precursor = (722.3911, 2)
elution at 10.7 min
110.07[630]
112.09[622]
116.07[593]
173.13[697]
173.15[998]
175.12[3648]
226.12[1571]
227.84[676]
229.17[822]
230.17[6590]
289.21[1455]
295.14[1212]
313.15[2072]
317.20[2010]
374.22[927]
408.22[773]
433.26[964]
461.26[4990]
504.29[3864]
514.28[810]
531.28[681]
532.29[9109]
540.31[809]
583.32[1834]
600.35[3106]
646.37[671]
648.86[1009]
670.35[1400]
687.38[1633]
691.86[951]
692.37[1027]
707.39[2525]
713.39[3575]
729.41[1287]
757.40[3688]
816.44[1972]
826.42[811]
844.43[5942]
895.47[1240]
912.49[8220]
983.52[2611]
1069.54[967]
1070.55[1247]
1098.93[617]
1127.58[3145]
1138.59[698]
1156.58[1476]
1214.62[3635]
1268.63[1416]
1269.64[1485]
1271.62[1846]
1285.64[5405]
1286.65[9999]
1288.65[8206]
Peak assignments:
y1 +R 175.12
y6 600.35
y7 +S 687.38
y8 2+ +Q 408.22
y9 +P 912.49
y10 +A 983.52
y11 +S 1070.55
y12 +G 1127.58
b1 +(+229.16)-S 317.20
b2 +G 374.22
b3 +S 461.26
b4 +A 532.29
b6 +PQ 757.40
b7 +S 844.43
b10 +PGA 1069.54
b11 +S 1156.58
y6-NH3 583.32
y7-NH3 670.35
y9-NH3 895.47
b4-H2O 514.28
b7-H2O 826.42
a1 289.21
a3 433.26
a4 504.29
a6 729.41
a7 816.44
p-H2O 2+ 713.39
internal PQ 226.12
internal PQS-H2O 295.14
internal PQS 313.15
imm(R-NH3) 112.09
tag ion 230.17
Rank 1: (+229.16)-SGSAPQSPGASIR
P(correct): 99%
Molecular formula: C57[13C]4H103N18[15N]O21
Theoretical neutral mass: 1442.7680 Da
Matched intensity: 65%
Bond coverage: 10 of 12
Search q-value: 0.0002
Protein's organism: Homo sapiens
Residues the ladder does not order: P8-A10

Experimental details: The sample was taken from Homo sapiens. The study characterizes the vitreous proteome and phosphoproteome of patients with idiopathic epiretinal membrane, compared with patients with idiopathic macular hole as controls, to find fibrosis-related biomarkers and therapeutic targets. Samples were TMT-labelled and pooled, with parallel reaction monitoring used for verification. Sample conditions: material: vitreous humor. The proteins had been digested by trypsin. Instrument: Orbitrap Exploris 480, HCD.